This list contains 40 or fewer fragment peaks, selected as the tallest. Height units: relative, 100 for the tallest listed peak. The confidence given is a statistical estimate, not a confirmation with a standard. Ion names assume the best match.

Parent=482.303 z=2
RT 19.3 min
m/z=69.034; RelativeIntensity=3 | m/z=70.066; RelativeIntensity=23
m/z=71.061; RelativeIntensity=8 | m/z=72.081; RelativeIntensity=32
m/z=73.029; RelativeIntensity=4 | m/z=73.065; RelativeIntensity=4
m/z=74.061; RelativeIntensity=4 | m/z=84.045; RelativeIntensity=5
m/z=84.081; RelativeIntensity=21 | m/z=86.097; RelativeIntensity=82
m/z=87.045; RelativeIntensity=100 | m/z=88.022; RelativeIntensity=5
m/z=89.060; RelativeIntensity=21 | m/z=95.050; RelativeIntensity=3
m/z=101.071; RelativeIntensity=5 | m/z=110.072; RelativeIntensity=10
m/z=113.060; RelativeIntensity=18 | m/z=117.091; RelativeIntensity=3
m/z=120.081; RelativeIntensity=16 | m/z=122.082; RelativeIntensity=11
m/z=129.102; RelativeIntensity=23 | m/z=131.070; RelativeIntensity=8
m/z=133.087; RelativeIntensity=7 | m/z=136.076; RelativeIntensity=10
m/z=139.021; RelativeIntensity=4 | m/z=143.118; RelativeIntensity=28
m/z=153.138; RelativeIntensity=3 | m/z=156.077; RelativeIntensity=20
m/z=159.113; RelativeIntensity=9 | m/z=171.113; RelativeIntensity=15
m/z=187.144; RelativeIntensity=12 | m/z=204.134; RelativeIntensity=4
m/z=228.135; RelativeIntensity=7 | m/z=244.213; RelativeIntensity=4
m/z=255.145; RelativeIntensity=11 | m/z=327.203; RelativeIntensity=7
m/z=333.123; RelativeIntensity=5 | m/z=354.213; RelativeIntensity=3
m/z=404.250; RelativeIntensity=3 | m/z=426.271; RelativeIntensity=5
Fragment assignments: y1 +H (156.08) | y2 +V (255.15) | y3 +V (354.21) | b2 +AV (171.11) | a2 (143.12) | int VIN (327.20) | int NLVV (426.27) | imm V (72.08) | imm L/I (86.10) | imm H (110.07)
Ranking:
1) AVINLVVVH [strong]
Mods: none; Elemental formula: C45H78N12O11; Theoretical neutral mass: 962.5913 Da; Share of listed intensity explained: 37%; Backbone bonds with an ion: 4 of 8; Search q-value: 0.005; Species: Homo sapiens; Residues the ladder does not order: A1-V2, I3-V6

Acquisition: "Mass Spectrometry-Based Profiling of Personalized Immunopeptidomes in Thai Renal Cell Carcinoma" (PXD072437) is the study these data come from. The sample under study is from Homo sapiens. Conditions of this sample: material: kidney tumour tissue; clinical group: renal cell carcinoma; extract: HLA class I immunopeptides (W6/32 immunoprecipitation); fraction: 6. Prep note: protease digestion skipped. Mass spectrometer: Q Exactive HF.